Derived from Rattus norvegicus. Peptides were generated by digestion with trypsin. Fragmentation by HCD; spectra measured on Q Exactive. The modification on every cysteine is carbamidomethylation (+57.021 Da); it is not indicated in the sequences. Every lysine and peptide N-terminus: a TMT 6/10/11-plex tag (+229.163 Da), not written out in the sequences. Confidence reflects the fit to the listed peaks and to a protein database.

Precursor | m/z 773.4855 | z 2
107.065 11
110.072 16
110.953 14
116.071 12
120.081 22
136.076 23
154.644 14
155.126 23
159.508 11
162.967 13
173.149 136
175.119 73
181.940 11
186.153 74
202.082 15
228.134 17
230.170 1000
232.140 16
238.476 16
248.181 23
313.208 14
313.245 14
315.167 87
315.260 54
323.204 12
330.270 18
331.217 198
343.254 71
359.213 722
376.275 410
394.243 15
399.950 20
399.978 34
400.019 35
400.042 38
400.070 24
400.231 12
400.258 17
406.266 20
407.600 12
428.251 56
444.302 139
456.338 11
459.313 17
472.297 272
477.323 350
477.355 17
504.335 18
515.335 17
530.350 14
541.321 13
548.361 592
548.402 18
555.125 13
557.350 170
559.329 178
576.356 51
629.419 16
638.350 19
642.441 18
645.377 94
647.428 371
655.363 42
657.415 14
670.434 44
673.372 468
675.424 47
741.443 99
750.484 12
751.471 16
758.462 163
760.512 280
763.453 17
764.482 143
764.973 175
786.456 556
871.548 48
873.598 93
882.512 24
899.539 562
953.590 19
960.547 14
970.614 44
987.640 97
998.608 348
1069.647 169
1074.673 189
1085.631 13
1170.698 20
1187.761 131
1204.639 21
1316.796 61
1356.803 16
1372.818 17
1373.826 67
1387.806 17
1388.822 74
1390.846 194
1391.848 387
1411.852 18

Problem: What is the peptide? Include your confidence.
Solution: EISNLLVATK
Estimated confidence: very high
Lower-ranked matches: nothing close

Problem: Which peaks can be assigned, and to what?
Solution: 202.082 = int(SN) | 228.134 = int(NL) | 230.170 = tag ion | 315.167 = int(ISN) | 331.217 = a1 | 359.213 = b1 | 376.275 = y1 | 428.251 = int(ISNL) | 444.302 = a2 | 459.313 = y2-H2O | 472.297 = b2 | 477.323 = y2 | 530.350 = y3-H2O | 541.321 = b3-H2O | 548.361 = y3 | 559.329 = b3 | 629.419 = y4-H2O | 645.377 = a4 | 647.428 = y4 | 655.363 = b4-H2O | 673.372 = b4 | 758.462 = a5 | 760.512 = y5 | 764.482 = p-H2O(2+) | 764.973 = p-NH3(2+) | 786.456 = b5 | 871.548 = a6 | 873.598 = y6 | 882.512 = b6-NH3 | 899.539 = b6 | 970.614 = y7-NH3 | 987.640 = y7 | 998.608 = b7 | 1069.647 = b8 | 1074.673 = y8 | 1170.698 = b9 | 1187.761 = y9

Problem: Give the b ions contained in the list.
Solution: b1, b2, b3, b4, b5, b6, b7, b8 and b9.

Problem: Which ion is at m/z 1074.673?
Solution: Ion: y8. m/z: 1074.673. Corresponds to the last 8 residues (SNLLVATK), charge 1+.

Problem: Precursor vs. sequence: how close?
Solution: Calc. m/z 773.4844, error +1.4 ppm.